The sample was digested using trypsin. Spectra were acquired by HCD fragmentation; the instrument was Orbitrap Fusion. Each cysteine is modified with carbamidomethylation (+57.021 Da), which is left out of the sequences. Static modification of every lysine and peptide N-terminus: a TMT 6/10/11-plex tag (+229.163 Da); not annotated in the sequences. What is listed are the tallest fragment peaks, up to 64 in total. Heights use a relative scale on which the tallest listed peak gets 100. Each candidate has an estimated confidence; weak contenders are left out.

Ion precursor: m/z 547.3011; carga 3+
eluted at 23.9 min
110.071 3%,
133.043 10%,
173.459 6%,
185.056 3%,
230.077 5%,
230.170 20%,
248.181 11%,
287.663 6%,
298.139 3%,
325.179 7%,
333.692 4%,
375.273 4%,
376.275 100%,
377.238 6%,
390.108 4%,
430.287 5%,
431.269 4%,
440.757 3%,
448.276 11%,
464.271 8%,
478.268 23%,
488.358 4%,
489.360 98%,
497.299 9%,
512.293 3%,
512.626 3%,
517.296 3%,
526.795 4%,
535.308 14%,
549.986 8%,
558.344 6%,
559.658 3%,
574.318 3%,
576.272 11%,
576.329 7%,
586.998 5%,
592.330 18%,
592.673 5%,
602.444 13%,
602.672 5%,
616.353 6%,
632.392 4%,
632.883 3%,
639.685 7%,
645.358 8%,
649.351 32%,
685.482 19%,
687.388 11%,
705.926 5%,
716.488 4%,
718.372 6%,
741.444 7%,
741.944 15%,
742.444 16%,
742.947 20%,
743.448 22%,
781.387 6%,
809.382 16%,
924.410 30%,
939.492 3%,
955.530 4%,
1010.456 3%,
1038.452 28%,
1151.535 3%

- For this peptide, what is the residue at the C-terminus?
  K = lysine.

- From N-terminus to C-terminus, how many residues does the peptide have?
  11 residues long.

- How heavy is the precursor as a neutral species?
  1638.881 Da, calculated as (m/z − 1.00728) × 3.

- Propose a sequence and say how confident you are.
  FASGGCDNLIK (almost certain)

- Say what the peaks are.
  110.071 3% ?,
133.043 10% immonium C(cam),
173.459 6% ?,
185.056 3% ?,
230.077 5% int(DN),
230.170 20% whole tag,
248.181 11% ?,
287.663 6% ?,
298.139 3% ?,
325.179 7% ?,
333.692 4% ?,
375.273 4% ?,
376.275 100% y(1),
377.238 6% b(1),
390.108 4% int(CDN),
430.287 5% ?,
431.269 4% ?,
440.757 3% ?,
448.276 11% b(2),
464.271 8% ?,
478.268 23% ?,
488.358 4% ?,
489.360 98% y(2),
497.299 9% ?,
512.293 3% ?,
512.626 3% ?,
517.296 3% b(3)-H2O,
526.795 4% ?,
535.308 14% b(3),
549.986 8% ?,
558.344 6% ?,
559.658 3% ?,
574.318 3% b(4)-H2O,
576.272 11% ?,
576.329 7% ?,
586.998 5% ?,
592.330 18% b(4),
592.673 5% ?,
602.444 13% y(3),
602.672 5% ?,
616.353 6% ?,
632.392 4% ?,
632.883 3% ?,
639.685 7% ?,
645.358 8% ?,
649.351 32% b(5),
685.482 19% ?,
687.388 11% ?,
705.926 5% ?,
716.488 4% y(4),
718.372 6% ?,
741.444 7% ?,
741.944 15% ?,
742.444 16% ?,
742.947 20% ?,
743.448 22% ?,
781.387 6% a(6),
809.382 16% b(6),
924.410 30% b(7),
939.492 3% ?,
955.530 4% ?,
1010.456 3% a(8),
1038.452 28% b(8),
1151.535 3% b(9)

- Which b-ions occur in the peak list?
  b1, b2, b3, b4, b5, b6, b7, b8 and b9.

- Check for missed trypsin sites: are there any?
  No site was missed.

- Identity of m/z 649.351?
  That's b(5) at m/z 649.351, in other words the first 5 residues (FASGG), charge 1+.

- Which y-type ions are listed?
  y1, y2, y3 and y4.